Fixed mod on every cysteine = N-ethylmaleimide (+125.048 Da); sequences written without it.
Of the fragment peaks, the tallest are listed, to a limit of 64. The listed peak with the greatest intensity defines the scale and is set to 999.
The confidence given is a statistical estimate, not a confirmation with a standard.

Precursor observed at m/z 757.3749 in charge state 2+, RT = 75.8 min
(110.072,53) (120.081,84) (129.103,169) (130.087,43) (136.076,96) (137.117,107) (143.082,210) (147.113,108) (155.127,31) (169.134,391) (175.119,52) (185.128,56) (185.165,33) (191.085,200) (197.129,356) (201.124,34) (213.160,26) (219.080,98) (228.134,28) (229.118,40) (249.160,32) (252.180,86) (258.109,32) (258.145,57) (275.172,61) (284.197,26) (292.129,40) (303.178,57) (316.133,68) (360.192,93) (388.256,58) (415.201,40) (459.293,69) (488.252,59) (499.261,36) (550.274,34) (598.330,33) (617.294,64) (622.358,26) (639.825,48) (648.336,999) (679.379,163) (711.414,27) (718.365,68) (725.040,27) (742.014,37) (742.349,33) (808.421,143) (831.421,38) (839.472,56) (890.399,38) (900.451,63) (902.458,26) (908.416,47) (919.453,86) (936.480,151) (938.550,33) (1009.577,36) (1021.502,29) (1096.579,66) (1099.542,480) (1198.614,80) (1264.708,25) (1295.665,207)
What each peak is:
y1 +K 147.113
y2 +Q 275.172
y3 +L 388.256
y4 +A 459.293
y5 +Y 622.358
y6 +G 679.379
y7 +E 808.421
y8 +Q 936.480
y9 +Y 1099.542
y9^2 550.274
y10 +V 1198.614
y11 +P 1295.665
y11^2 648.336
b2 +SM 219.080
b3 +P 316.133
b4 +V 415.201
y1-H2O 129.103
y1-NH3 130.087
y2-NH3 258.145
y8-NH3 919.453
y11-NH3^2 639.825
a2 191.085
PV-CO internal 169.134
AL internal 185.128
PV internal 197.129
QE internal 258.109
YQ internal 292.129
PVY internal 360.192
PVYQ internal 488.252
PVYQE internal 617.294
immonium Y 136.076
Interpretation: SMPVYQEGYALQK, 99%
Modified residues: none | Molecular formula: C68H104N16O21S | Calculated mass: 1512.7283 Da | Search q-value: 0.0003 | Measured neutral mass: 1512.735 Da

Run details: The sample was obtained from Drosophila melanogaster. Sample conditions: strain: S2R+; material: cells; silac mix: Hakai knockdown (heavy) vs lacZ control knockdown (light), forward. The proteins had been digested by trypsin. Acquisition: HCD on Q Exactive Plus.